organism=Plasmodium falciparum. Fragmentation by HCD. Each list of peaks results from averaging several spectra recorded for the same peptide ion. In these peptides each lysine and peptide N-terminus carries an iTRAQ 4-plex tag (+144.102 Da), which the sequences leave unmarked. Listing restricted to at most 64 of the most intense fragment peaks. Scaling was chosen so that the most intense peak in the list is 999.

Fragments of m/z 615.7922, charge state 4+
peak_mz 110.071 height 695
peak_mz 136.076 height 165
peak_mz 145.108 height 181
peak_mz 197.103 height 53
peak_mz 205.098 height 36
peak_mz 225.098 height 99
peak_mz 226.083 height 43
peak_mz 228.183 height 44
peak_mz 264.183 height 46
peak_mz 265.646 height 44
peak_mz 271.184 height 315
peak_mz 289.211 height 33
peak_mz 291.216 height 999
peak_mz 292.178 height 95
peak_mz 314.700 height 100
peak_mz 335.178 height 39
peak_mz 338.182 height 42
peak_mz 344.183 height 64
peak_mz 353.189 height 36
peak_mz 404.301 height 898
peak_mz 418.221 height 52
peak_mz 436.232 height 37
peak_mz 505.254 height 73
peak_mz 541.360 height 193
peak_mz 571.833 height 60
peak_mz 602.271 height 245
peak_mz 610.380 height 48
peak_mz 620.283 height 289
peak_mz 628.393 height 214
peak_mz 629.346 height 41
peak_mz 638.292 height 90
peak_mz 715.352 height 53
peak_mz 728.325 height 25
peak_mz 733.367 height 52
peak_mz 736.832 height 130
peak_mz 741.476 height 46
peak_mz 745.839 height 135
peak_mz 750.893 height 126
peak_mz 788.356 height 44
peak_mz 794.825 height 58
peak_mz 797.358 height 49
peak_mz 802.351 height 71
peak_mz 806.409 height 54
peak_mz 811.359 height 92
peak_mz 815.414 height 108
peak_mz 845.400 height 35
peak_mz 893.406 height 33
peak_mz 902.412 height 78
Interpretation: FGSS(ph)DIENEDRNMLSHLK (0.70); or FGS(ph)SDIENEDRNMLSHLK (0.30)
The fragments leave the site open.
Peaks accounted for for the leading candidate: 291.216: y1; 404.301: y2; 541.360: y3; 271.184: y3++; 628.393: y4; 314.700: y4++; 741.476: y5; 571.833: y8++; 629.346: y9++; 750.893: y11++; 815.414: y12++; 292.178: b1; 436.232: b3; 794.825: b12++; 610.380: y4-H2O; 806.409: y12-H2O++; 418.221: b3-H2O; 505.254: b4-H3PO4; 620.283: b5-H3PO4; 733.367: b6-H3PO4; 745.839: b12-H3PO4++; 811.359: b13-H3PO4++; 264.183: a1; 197.103: internal SH-CO; 225.098: internal SH; 338.182: internal LSH; 110.071: Imm-H; 145.108: whole tag